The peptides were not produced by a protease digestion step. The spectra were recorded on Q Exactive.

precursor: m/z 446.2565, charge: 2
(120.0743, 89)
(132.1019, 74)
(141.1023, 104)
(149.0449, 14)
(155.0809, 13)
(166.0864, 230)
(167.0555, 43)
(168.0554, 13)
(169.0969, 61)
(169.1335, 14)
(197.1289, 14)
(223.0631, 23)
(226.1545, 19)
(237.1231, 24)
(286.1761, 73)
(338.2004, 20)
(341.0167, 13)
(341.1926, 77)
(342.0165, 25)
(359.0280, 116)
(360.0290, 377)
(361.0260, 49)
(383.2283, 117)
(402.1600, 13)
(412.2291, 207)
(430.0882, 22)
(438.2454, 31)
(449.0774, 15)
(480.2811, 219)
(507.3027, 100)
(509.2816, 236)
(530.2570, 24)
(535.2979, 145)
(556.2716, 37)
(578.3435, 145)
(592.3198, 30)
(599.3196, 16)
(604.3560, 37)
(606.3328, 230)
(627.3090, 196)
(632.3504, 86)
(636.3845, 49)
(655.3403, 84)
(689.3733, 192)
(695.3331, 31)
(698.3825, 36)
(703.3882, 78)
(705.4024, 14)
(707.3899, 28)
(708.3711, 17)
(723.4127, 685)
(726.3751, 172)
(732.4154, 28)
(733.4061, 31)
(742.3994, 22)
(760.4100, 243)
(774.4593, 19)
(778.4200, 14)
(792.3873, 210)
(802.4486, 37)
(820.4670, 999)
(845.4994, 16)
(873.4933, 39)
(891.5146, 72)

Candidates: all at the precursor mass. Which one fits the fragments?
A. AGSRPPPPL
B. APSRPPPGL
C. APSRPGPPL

B
Matching the b and y ions to the spectrum gives 3 for A, 13 for B and 10 for C.

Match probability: 99%
Marked peaks: 132.1019 (y1), 141.1023 (a2), 155.0809 (internal PG), 169.0969 (b2), 286.1761 (y3), 341.1926 (internal PSR), 383.2283 (y4), 412.2291 (b4), 438.2454 (internal PSRP), 480.2811 (y5), 509.2816 (b5), 535.2979 (internal PSRPP), 578.3435 (a6), 606.3328 (b6), 632.3504 (internal PSRPPP), 636.3845 (y6), 703.3882 (b7), 705.4024 (y7-H2O), 723.4127 (y7), 732.4154 (a8), 742.3994 (b8-H2O), 760.4100 (b8), 802.4486 (y8-H2O), 820.4670 (y8)